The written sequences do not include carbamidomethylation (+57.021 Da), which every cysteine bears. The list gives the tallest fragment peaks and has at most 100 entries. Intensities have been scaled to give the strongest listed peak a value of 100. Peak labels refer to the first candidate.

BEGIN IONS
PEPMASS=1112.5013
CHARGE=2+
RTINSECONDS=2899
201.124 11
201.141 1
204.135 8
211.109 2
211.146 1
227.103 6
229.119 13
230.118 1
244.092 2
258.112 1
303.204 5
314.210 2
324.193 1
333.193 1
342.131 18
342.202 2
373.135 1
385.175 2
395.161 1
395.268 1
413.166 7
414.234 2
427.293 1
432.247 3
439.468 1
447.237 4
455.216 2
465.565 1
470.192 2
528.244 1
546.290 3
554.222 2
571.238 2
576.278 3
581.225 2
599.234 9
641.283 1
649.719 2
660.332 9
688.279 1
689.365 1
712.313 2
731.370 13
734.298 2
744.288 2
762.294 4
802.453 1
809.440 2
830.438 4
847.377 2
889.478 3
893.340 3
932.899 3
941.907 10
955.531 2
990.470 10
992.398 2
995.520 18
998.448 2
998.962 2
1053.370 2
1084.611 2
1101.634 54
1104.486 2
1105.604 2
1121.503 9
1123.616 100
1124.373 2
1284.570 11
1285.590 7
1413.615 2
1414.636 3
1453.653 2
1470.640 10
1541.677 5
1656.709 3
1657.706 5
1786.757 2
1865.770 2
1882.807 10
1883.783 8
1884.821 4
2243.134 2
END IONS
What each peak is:
204.135,y2
303.204,y3
432.247,y4
546.290,y5
660.332,y6
731.370,y7
830.438,y8
990.470,y9
1121.503,y10
1284.570,y11
1413.615,y12
1470.640,y13
1541.677,y14
1656.709,y15
1882.807,y17
941.907,y17++
998.448,y18++
229.119,b2
342.202,b3
414.234,y4-H2O
1104.486,y10-NH3
1865.770,y17-NH3
932.899,y17-H2O++
211.109,b2-H2O
324.193,b3-H2O
201.124,a2
314.210,a3
244.092,DAG internal
342.131,PED internal
373.135,EDAG internal
413.166,PEDA internal
455.216,LPED internal
470.192,PEDAG internal
599.234,PEDAGE internal
1657.706,y15 13C
Potential peptides: {"EVLPEDAGEYMCVANNEVGK": "firm"}
Theoretical neutral mass: 2222.9824 Da | Error: +2.5 ppm | Explained intensity: 43% | Cleavages seen: 16 of 19 | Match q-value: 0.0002 | Precursor neutral mass: 2222.988 Da | Order not fixed by the main ion series: E1-V2, P4-E5, G19-K20

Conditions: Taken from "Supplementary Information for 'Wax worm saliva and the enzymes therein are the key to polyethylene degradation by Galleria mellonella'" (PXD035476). organism=Galleria mellonella. Conditions of this sample: material: saliva; time: larva; medium: beeswax. Proteins were subjected to digestion with trypsin. MS/MS acquired on Q Exactive HF.